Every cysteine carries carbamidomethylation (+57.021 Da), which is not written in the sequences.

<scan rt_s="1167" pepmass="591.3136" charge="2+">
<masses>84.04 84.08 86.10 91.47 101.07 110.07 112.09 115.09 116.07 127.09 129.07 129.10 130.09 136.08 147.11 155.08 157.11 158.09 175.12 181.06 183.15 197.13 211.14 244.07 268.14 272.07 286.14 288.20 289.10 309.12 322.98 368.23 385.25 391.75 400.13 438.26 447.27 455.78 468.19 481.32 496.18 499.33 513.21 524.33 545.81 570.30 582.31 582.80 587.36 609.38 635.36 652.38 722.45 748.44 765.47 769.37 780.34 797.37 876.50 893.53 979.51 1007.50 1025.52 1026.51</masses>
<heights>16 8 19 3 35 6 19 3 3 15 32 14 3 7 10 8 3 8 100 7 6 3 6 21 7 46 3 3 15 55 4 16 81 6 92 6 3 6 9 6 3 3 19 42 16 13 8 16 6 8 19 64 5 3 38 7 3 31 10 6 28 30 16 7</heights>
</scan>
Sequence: [-17.0265]-QCQLQRPLR
Posterior probability: 99%
Competing matches: none close
PTMs: cyclisation to pyroglutamate on the N-terminus | Calculated mass: 1180.6135 Da | Precursor mass error: -0.7 ppm | Explained intensity: 72% | Cleavages seen: 6 of 8 | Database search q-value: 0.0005 | Measured neutral mass: 1180.613 Da | Order not fixed by the main ion series: Q1-C2, Q5-R6
Identified fragments: 84.04 [a(1)] | 86.10 [imm(L/I)] | 101.07 [imm(Q)] | 112.09 [imm(R-NH3)] | 157.11 [y(1)-H2O] | 158.09 [y(1)-NH3] | 175.12 [y(1)] | 183.15 [internal-PL-CO] | 211.14 [internal-PL] | 244.07 [a(2)] | 272.07 [b(2)] | 288.20 [y(2)] | 289.10 [internal-CQ] | 368.23 [y(3)-NH3] | 385.25 [y(3)] | 391.75 [y(6)++] | 400.13 [b(3)] | 447.27 [y(7)-NH3++] | 455.78 [y(7)++] | 496.18 [b(4)-NH3] | 513.21 [b(4)] | 524.33 [y(4)-NH3] | 582.31 [precursor-H2O++] | 582.80 [precursor-NH3++] | 652.38 [y(5)-NH3] | 765.47 [y(6)-NH3] | 769.37 [a(6)] | 780.34 [b(6)-NH3] | 797.37 [b(6)] | 893.53 [y(7)-NH3] | 979.51 [a(8)] | 1007.50 [b(8)]

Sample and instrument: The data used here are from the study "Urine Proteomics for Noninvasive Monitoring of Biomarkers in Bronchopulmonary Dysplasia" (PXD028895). Source species: Homo sapiens. Sample conditions: material: urine; time: within 72 hours of birth; extract: MStern Blotting tryptic digest. Protein cleavage by trypsin. Fragmentation was carried out by HCD, with Q Exactive as the instrument.